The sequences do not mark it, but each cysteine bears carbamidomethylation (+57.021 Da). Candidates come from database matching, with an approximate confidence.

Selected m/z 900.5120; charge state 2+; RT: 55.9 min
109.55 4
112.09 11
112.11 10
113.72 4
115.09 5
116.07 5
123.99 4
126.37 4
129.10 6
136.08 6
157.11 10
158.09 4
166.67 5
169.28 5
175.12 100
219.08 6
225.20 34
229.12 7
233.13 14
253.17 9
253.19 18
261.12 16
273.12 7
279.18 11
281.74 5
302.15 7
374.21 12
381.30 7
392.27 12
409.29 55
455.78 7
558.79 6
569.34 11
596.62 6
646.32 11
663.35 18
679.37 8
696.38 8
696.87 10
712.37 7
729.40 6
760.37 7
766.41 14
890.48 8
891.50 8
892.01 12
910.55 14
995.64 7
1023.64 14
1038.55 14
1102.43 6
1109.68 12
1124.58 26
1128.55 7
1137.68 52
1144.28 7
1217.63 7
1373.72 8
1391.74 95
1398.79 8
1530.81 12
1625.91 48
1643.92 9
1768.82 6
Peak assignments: 112.09 -> imm. R-NH3; 112.11 -> a1; 136.08 -> imm. Y; 157.11 -> y1-H2O; 158.09 -> y1-NH3; 175.12 -> y1; 225.20 -> a2; 229.12 -> ID internal; 233.13 -> PY-CO internal; 253.19 -> b2; 261.12 -> PY internal; 273.12 -> y2-NH3; 374.21 -> PYI internal; 381.30 -> a3; 392.27 -> b3-NH3; 409.29 -> b3; 455.78 -> b8++; 569.34 -> b10++; 646.32 -> y5-NH3; 663.35 -> y5; 760.37 -> y6-NH3; 890.48 -> y7; 891.50 -> prec-H2O++; 892.01 -> prec-NH3++; 910.55 -> b8; 995.64 -> a9; 1023.64 -> b9; 1109.68 -> a10; 1124.58 -> y9; 1137.68 -> b10; 1373.72 -> y12-H2O; 1391.74 -> y12; 1530.81 -> y13-NH3; 1625.91 -> b14
Possible sequences:
1. [+26.0157]-ILRPGISFLNPYIDR 80%
Precursor neutral mass: 1799.009 Da

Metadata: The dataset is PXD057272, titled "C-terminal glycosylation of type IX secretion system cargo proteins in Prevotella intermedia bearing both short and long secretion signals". The sample is from Prevotella intermedia ATCC 25611 = DSM 20706. Digested with trypsin. Measured on Orbitrap Fusion Lumos.